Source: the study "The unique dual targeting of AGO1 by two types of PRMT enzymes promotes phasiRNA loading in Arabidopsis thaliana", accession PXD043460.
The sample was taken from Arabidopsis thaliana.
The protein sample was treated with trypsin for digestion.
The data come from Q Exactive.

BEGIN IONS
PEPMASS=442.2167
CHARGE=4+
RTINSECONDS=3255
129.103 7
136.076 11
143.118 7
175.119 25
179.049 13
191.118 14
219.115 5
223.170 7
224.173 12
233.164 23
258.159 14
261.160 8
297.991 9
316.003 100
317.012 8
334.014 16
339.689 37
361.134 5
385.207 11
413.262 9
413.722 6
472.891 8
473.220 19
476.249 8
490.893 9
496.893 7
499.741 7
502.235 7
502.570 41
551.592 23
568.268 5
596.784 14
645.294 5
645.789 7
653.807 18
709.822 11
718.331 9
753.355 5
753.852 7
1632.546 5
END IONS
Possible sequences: {"LFAQNH[Carbamidomethyl]NDRHSVDR": "65%", "LFAQNHND[Carbamidomethyl]RHSVDR": "5%"}
The doubt is over which residue is modified.
Precursor neutral mass: 1764.838 Da
Peaks accounted for for the first candidate: 175.12 (y1) | 476.25 (y4) | 385.21 (y6 2+) | 499.74 (y8 2+) | 596.78 (y9 2+) | 653.81 (y10 2+) | 753.36 (y12 2+) | 502.57 (y12 3+) | 551.59 (y13 3+) | 261.16 (b2) | 645.29 (y10-NH3 2+) | 568.27 (b9-H2O 2+) | 233.16 (a2) | 753.85 (y12 2+ isotope)